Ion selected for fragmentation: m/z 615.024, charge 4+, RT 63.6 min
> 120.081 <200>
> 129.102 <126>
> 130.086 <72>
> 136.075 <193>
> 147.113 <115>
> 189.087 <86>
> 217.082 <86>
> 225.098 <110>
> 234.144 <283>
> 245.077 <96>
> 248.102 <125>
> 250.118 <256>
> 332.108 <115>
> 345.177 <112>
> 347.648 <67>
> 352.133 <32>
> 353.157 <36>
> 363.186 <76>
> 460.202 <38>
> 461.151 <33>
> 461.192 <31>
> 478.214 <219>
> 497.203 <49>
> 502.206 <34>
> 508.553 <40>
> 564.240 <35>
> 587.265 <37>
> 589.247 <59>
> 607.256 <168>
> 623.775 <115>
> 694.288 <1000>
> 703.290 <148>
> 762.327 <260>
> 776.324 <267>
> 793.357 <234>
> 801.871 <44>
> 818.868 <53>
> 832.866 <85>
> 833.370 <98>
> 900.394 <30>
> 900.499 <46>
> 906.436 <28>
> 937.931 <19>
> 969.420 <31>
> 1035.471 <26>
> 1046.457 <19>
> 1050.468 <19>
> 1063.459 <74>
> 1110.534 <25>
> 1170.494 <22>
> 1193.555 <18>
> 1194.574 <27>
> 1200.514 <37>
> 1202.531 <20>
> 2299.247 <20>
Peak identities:
147.113 y1
234.144 y2
363.186 y3
478.214 y4
607.256 y5
694.288 y6
347.648 y6(2+)
793.357 y7
906.436 y8
1110.534 y10
502.206 b4
900.394 b8
1063.459 b9
1200.514 b10
776.324 b13(2+)
832.866 b14(2+)
129.102 y1-H2O
130.086 y1-NH3
345.177 y3-H2O
460.202 y4-H2O
461.192 y4-NH3
589.247 y5-H2O
250.118 a2
189.087 internal-SE-CO
217.082 internal-SE
225.098 internal-SH
245.077 internal-ED
332.108 internal-SED
352.133 internal-M[Oxidation]GF
353.157 internal-SHQ
461.151 internal-SEDE
120.081 imm F
136.075 imm Y
833.370 b14(2+)+i
Best match: NYSHQVGNYHM[Oxidation]GFLVSEDESK, secure, 99%
Bond coverage: 13 of 20
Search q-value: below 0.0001
Neutral mass: 2456.067 Da
Stretches of unproven order: N1-H4, Q5-N8, G12-F13

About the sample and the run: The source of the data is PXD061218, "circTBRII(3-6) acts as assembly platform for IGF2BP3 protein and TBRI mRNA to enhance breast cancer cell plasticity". The sample was prepared from Homo sapiens. Sample details: strain: MDA-MB-231; material: cell lysate; extract: RNA pull-down with biotinylated antisense probe, on-bead tryptic digest. The sample was digested using trypsin. Fragmentation by HCD; spectra measured on Orbitrap Exploris 480.